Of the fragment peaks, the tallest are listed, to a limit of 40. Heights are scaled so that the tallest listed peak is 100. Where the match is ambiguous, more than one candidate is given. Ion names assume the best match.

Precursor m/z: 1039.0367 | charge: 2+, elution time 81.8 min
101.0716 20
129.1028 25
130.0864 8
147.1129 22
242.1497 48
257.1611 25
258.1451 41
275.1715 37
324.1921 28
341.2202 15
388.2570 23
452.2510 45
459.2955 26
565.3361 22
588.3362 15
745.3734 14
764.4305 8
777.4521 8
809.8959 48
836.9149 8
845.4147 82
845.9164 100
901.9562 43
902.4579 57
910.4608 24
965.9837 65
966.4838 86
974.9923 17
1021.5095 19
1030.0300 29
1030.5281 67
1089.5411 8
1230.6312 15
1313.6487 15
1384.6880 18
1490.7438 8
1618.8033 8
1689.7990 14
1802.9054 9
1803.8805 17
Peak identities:
- 101.0716: imm Q
- 129.1028: y1-H2O
- 130.0864: y1-NH3
- 147.1129: y1
- 242.1497: internal LQ
- 257.1611: y2-H2O
- 258.1451: y2-NH3
- 275.1715: y2
- 324.1921: b3
- 341.2202: internal VLQ
- 388.2570: y3
- 452.2510: b4
- 459.2955: y4
- 565.3361: b5
- 588.3362: y5
- 745.3734: b13++
- 764.4305: b7
- 809.8959: b14++
- 845.4147: b15++
- 845.9164: b15++ 13C
- 901.9562: b16++
- 902.4579: b16++ 13C
- 965.9837: b17++
- 966.4838: b17++ 13C
- 1030.0300: parent-H2O++
- 1030.5281: parent-NH3++
- 1313.6487: y11
- 1384.6880: y12
- 1802.9054: b16
Proposed peptide: (pyro)-QVLQLQASHRESEEALQK
P(correct): 99%
Chemical formula: C88H145N27O31
Calculated mass: 2076.0600 Da
Explained intensity: 88%
Protein: Ribosome-binding protein 1 (RRBP1, Q9P2E9)
Protein positions: 865-882
Precursor neutral mass: 2076.059 Da
Residues whose order the peaks leave open: Q1-L3, S8-E13

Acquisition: Sample species: Homo sapiens. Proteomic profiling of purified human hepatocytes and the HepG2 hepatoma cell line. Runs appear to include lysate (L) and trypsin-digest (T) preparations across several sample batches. Experimental condition: method: Q Exactive, LC-MS/MS. The digest was prepared with trypsin. Fragmented by HCD.